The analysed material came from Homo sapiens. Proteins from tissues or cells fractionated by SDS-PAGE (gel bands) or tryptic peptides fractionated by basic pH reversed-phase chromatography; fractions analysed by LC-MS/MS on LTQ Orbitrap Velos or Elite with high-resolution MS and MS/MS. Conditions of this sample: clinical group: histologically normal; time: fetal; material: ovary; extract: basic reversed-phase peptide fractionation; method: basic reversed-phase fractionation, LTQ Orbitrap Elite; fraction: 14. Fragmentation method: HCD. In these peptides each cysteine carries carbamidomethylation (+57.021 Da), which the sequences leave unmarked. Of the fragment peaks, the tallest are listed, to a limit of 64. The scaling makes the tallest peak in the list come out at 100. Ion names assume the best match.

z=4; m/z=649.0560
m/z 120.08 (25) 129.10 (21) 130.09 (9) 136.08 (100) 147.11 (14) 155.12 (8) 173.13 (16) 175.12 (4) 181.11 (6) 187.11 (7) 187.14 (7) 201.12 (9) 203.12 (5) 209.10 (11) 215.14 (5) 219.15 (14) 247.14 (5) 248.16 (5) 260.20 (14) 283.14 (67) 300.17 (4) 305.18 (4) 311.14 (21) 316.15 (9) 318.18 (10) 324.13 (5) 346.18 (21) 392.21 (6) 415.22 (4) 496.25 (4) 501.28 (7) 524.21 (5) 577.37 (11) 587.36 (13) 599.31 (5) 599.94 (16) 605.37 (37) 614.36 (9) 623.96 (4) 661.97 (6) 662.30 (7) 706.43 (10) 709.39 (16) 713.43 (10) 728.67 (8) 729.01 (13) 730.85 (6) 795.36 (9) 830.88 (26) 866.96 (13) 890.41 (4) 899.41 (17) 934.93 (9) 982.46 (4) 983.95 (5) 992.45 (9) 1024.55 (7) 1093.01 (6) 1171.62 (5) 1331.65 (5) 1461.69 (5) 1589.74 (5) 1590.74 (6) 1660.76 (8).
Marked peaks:
y(1) +K: 147.11
y(2) +T: 248.16
y(3) +G: 305.18
y(4) +S: 392.21
y(9): 1024.55
y(10) +F: 1171.62
y(11) +C: 1331.65
y(12)++ +E: 730.85
y(13) +E: 1589.74
y(13)++: 795.36
y(14) +A: 1660.76
y(14)++: 830.88
y(15)++ +H: 899.41
y(15)+++: 599.94
y(16)++ +A: 934.93
y(17)++ +D: 992.45
y(17)+++: 661.97
y(19)+++ +SI: 728.67
b(2) +YF: 311.14
y(1)-H2O: 129.10
y(1)-NH3: 130.09
y(15)-H2O++: 890.41
y(17)-NH3++: 983.95
a(2): 283.14
SI-CO internal: 173.13
AH-CO internal: 181.11
VS internal: 187.11
SI internal: 201.12
AH internal: 209.10
FV-CO internal: 219.15
FV internal: 247.14
SID internal: 316.15
DAH internal: 324.13
VSID internal: 415.22
immonium F: 120.08
immonium Y: 136.08
y(17)+++ isotope: 662.30
y(19)+++ isotope: 729.01
y(13) isotope: 1590.74
Best match: YFVSIDAHAEECFFERVTSGTK (confident)
Elemental formula: C116H169N29O37S; Monoisotopic mass: 2592.1955 Da; Precursor mass error: -0.2 ppm; Share of listed intensity explained: 69%; Bond coverage: 15 of 21; Protein's organism: Homo sapiens; Neutral mass: 2592.195 Da; Stretches of unproven order: Y1-F2, S4-I5, F14-T18